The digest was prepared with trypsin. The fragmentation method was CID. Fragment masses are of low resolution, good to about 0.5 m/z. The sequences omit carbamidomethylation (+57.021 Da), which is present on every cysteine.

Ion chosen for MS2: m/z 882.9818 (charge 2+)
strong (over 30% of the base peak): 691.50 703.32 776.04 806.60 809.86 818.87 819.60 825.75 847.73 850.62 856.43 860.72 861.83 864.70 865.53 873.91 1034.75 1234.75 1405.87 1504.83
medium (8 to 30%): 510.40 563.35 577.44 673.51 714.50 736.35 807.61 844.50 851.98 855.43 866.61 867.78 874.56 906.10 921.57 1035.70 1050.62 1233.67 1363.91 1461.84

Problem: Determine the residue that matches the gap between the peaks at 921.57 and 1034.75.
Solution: Spacing 113.18 -> leucine or isoleucine (L/I), residue mass 113.08.

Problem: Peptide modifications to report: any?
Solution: No modifications to list.

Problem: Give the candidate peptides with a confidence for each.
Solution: TNSVESLLDDKFIRK - very high

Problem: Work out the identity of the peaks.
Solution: 563.35 = y4, 673.51 = y5-H2O or y11-H2O++, 691.50 = y5, 714.50 = b7-NH3, 806.60 = y6, 807.61 = y6 13C, 844.50 = b8, 873.91 = precursor-H2O++, 921.57 = y7, 1034.75 = y8, 1035.70 = y8 13C, 1234.75 = y10, 1363.91 = y11

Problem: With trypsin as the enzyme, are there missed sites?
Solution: 2 missed: after K11 and R14.

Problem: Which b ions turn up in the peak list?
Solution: b8.